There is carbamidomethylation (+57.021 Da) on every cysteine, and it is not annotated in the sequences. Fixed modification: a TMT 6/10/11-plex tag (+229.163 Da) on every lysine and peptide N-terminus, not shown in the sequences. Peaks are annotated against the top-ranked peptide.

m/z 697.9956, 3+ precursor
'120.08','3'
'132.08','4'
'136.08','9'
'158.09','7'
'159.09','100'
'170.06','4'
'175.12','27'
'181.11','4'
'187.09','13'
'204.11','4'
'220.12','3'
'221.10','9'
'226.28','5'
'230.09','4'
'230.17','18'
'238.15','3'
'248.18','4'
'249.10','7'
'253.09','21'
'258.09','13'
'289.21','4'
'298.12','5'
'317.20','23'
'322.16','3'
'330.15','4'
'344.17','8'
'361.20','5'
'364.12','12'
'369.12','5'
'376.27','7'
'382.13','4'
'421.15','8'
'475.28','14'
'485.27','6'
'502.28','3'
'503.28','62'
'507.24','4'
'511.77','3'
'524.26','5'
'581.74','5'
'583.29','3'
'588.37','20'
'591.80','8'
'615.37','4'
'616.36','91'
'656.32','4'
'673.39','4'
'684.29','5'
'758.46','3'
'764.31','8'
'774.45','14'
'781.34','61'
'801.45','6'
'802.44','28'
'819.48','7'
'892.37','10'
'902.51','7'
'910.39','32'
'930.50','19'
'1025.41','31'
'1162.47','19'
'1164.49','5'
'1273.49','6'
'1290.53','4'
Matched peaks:
  175.12 y1+ +R
  361.20 y2+ +W
  524.26 y3+ +Y
  684.29 y4+ +C
  781.34 y5+ +P
  910.39 y6+ +E
  1025.41 y7+ +D
  1162.47 y8+ +H
  581.74 y8++
  1290.53 y9+ +Q
  317.20 b1+ +S
  503.28 b2+ +W
  616.36 b3+ +L
  802.44 b4+ +W
  930.50 b5+ +Q
  591.80 b7++ +HD
  656.32 b8++ +E
  158.09 y1-NH3+
  344.17 y2-NH3+
  507.24 y3-NH3+
  764.31 y5-NH3+
  892.37 y6-H2O+
  485.27 b2-H2O+
  583.29 b7-NH3++
  289.21 a1+
  475.28 a2+
  588.37 a3+
  774.45 a4+
  902.51 a5+
  230.09 int PC-CO
  253.09 int HD
  258.09 int PC
  364.12 int HDE-H2O
  382.13 int HDE
  421.15 int PCY
  136.08 imm(Y)
  159.09 imm(W)
  230.17 intact tag
Proposed peptides: {"SWLWQHDEPCYWR": "confident"}
Modified residues: only the fixed ones; Molecular formula: C95[13C]4H131N24[15N]O24S; Monoisotopic mass: 2090.9624 Da; Explained intensity: 85%; Cleavages seen: 12 of 12; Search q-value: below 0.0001; Protein match: Small ribosomal subunit protein mS34 (MRPS34, P82930); Position in protein: 84-96; Order not fixed by the main ion series: none

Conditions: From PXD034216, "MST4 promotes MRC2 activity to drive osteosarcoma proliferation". The sample was sourced from Homo sapiens. Conditions of this sample: strain: SaOS-2; material: osteosarcoma cells; tmt mix: MST4 overexpression and empty vector control, three replicates each. Digestion was done with trypsin. These are HCD spectra acquired on Orbitrap Fusion.